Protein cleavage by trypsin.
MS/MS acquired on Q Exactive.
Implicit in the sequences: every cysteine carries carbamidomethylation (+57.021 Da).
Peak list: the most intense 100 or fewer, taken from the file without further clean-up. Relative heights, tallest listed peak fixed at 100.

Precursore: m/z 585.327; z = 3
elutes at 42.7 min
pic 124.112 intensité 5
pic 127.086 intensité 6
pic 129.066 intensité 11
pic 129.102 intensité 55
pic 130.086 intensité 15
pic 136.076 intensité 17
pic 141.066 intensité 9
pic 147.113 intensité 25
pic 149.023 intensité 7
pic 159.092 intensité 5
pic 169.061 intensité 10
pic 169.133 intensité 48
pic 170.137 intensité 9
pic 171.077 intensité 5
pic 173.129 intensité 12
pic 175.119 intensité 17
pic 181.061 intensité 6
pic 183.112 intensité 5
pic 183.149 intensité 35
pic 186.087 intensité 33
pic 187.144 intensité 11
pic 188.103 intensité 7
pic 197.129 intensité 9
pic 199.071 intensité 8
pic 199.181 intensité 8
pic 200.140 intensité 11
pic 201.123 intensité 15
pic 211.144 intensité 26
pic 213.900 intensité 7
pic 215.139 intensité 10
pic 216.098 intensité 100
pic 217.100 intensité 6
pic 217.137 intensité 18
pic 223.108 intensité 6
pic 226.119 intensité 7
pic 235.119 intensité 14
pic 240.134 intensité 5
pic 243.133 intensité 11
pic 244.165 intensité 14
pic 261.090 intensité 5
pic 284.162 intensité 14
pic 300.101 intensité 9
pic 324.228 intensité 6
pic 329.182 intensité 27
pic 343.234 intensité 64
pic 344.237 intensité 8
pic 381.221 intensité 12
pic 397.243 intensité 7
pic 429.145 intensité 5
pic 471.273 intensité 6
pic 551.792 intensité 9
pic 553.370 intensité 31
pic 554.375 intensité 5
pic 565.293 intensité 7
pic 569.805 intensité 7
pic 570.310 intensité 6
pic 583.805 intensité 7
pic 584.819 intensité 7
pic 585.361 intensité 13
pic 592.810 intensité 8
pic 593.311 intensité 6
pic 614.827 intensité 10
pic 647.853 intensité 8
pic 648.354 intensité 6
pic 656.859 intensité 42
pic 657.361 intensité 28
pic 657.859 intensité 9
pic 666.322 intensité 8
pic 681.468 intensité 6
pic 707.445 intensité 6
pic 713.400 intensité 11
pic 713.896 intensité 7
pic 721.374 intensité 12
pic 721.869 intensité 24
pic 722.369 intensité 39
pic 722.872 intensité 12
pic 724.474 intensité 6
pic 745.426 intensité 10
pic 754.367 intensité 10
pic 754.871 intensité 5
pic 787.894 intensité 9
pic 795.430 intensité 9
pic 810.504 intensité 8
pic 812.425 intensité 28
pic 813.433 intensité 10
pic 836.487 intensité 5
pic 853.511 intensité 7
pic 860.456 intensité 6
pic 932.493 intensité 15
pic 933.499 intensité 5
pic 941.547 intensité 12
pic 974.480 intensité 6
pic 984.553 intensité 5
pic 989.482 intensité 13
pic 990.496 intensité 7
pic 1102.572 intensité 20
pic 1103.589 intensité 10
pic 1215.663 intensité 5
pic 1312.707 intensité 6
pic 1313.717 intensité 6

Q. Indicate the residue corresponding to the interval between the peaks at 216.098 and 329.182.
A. The match is leucine or isoleucine (L/I): gap 113.084, residue mass 113.084.

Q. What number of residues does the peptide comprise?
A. The peptide has 15 residues.

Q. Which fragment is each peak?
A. 147.11 y1, 381.22 y3, 745.43 y6, 860.46 y7, 989.48 y8, 1102.57 y9, 551.79 y9^2, 1215.66 y10, 1312.71 y11, 656.86 y11^2, 713.40 y12^2, 216.10 b2, 329.18 b3, 129.10 y1-H2O, 130.09 y1-NH3, 647.85 y11-H2O^2, 199.07 b2-NH3, 795.43 b14-H2O^2, 188.10 a2, 324.23 internal IIP, 217.10 b2 13C, 648.35 y11-H2O^2 13C, 657.36 y11^2 13C, 657.86 y11^2 13C2, 713.90 y12^2 13C, 1313.72 y11 13C

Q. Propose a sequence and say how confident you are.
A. TNIIPIIEDARHPHK, near certain, 99%

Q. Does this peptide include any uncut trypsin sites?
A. It contains 1, located after R11.